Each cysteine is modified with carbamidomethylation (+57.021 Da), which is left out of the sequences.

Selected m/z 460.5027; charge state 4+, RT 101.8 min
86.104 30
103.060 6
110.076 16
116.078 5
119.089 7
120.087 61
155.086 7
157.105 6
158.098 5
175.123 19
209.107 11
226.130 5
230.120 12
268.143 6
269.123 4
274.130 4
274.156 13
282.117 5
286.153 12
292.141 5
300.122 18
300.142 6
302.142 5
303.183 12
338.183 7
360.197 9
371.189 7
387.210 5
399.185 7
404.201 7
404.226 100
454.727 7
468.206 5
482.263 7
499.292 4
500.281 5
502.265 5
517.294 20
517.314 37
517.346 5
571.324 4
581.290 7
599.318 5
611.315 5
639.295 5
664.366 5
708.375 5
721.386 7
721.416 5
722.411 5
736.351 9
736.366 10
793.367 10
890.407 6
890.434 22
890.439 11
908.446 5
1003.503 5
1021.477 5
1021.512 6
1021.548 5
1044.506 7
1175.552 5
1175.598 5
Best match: PSDVSLHATLPGFITQR
Probability: 99%
Modified residues: none | Monoisotopic mass: 1837.9686 Da | Precursor error: +7.1 ppm | Backbone bonds with an ion: 14 of 16 | Protein: Aconitate hydratase B (acnB, P56418) | Residues: 442-458 | Organism: Helicobacter pylori | Order not shown by the fragments: S2-D3, S5-L6
Peaks accounted for: 404.226 y(3); 517.314 y(4); 175.123 y(1); 300.122 b(3); 286.153 y(2)-NH3; 303.183 y(2); 209.107 internal HA; 890.439 b(9)-H2O; 736.366 b(7); 721.386 y(6); 404.201 b(8)(2+); 338.183 internal SLH; 454.727 b(9)(2+); 371.189 a(4); 581.290 y(16)(3+); 399.185 b(4); 157.105 y(1)-H2O; 1021.548 b(10); 282.117 b(3)-H2O; 908.446 b(9); 1003.503 b(10)-H2O; 468.206 b(5)-H2O; 1175.598 b(12); 502.265 b(10)-H2O(2+); 664.366 y(5); 387.210 y(3)-NH3; 158.098 y(1)-NH3; 599.318 b(6); 500.281 y(4)-NH3; 708.375 a(7); 499.292 y(4)-H2O

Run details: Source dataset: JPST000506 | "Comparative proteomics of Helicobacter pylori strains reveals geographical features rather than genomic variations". Recorded for this sample: organism: Helicobacter pylori. Proteolysis: trypsin.